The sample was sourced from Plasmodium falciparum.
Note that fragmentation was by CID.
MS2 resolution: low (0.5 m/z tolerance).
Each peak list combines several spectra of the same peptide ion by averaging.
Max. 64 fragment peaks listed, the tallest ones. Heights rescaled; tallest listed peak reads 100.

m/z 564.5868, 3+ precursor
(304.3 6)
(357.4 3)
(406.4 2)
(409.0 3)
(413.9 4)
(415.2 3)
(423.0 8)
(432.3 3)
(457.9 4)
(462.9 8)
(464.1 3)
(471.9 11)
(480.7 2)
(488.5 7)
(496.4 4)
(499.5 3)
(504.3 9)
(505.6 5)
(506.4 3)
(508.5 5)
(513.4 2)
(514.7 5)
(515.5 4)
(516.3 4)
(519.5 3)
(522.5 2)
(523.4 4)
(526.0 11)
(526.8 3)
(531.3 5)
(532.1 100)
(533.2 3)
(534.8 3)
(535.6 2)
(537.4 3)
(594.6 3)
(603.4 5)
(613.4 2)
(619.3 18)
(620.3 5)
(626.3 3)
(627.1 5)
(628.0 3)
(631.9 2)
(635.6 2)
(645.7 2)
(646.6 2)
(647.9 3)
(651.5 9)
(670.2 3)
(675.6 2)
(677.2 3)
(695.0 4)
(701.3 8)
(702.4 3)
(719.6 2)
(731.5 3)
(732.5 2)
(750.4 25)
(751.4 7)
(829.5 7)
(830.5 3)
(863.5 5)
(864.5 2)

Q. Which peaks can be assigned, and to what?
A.
  304.3 y2 +ER
  504.3 y4 +AE
  619.3 y5 +D
  750.4 y6 +M
  863.5 y7 +I
  701.3 b5
  829.5 b6 +K
  471.9 b7^2 +I
  603.4 b5-98
  731.5 b6-98
  423.0 b7-98^2
  526.0 y12-18^3 or y12-17^3
  532.1 p-98^3
  620.3 y5 13C
  702.4 b5 13C
  751.4 y6 13C
  830.5 b6 13C
  864.5 y7 13C

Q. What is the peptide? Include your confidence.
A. VRS(ph)YDKIMDAEER
Posterior probability: 90%
Alternatives: VRSY(ph)DKIMDAEER, probability 5%
Same sequence; the site is what is uncertain.

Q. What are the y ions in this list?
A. y2, y4, y5, y6 and y7.

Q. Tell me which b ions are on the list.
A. b5, b6 and b7.